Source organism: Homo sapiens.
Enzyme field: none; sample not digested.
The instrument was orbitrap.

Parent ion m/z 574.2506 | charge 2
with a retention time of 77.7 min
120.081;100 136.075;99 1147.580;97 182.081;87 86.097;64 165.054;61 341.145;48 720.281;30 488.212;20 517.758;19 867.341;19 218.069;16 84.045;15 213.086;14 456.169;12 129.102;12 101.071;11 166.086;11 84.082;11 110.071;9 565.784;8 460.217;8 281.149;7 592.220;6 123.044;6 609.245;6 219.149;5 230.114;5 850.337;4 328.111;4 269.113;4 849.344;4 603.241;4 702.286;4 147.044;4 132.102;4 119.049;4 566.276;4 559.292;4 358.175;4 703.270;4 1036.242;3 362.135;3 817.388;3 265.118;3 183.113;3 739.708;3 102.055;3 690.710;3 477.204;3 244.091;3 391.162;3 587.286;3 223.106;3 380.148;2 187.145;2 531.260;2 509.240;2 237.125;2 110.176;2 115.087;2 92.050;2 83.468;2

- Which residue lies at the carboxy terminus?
  Tyrosine (Y).

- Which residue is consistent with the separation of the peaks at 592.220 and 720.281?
  Gap: 128.061 | Match: glutamine (Q) | Residue mass: 128.059

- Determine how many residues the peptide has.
  9 residues.

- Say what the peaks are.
  84.045 → imm. Q-NH3
101.071 → imm. Q
120.081 → imm. F
136.075 → imm. Y
182.081 → y1
213.086 → internal DP
237.125 → a2
244.091 → internal DQ
265.118 → b2
281.149 → y2
328.111 → internal DPD
341.145 → internal PDQ
362.135 → b3-H2O
380.148 → b3
391.162 → internal DQF
456.169 → internal DPDQ
477.204 → b4
488.212 → internal PDQF
587.286 → internal PDQFV
592.220 → b5
702.286 → b6-H2O
703.270 → b6-NH3
720.281 → b6
849.344 → b7-H2O
850.337 → b7-NH3
867.341 → b7

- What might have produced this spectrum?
  YTDPDQFVY
Probability correct: 99%

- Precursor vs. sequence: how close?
  Using the theoretical m/z of 574.2508, one obtains an error of -0.3 ppm.

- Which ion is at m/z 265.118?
  That's b2 at m/z 265.118, in other words the first 2 residues (YT), charge 1+.